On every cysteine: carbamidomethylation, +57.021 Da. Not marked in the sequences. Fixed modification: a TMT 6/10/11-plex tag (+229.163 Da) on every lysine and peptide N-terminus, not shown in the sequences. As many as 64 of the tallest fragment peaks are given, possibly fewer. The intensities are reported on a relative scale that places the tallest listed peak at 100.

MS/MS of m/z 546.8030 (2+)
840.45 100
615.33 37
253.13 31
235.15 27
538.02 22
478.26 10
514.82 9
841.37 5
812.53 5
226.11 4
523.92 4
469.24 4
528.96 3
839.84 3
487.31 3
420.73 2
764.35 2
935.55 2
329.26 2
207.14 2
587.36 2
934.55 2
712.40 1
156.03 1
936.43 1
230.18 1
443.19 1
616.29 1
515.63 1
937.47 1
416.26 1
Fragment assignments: y1 (156.03), y2 (253.13), y4 (478.26), y7 (764.35), b1 (329.26), b2 (416.26), b3 (487.31), b4 (615.33), b5 (712.40), b6 (840.45), y2-H2O (235.15), b3-H2O (469.24), a6 (812.53), precursor-H2O^2+ (538.02), b4 isotope (616.29), b6 isotope (841.37)
ID: VSAQPQPH - 99%
Monoisotopic mass: 1091.5926 Da
Backbone bonds with an ion: 7 of 7
Species: Rattus norvegicus

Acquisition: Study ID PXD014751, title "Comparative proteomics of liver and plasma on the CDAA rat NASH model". The sample was prepared from Rattus norvegicus. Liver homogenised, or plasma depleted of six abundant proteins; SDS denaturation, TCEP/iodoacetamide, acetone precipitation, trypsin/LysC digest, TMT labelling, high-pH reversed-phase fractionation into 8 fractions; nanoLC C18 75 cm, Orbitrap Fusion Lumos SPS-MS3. Recorded for this sample: strain: Han Wistar (RjHan:WI); time: 12 weeks on diet; diet: CDAA and CSAA animals mixed in one TMT plex. Enzyme: trypsin. Setup: Orbitrap Fusion Lumos, CID. Fragments were measured at unit resolution, so match them within 0.5 m/z.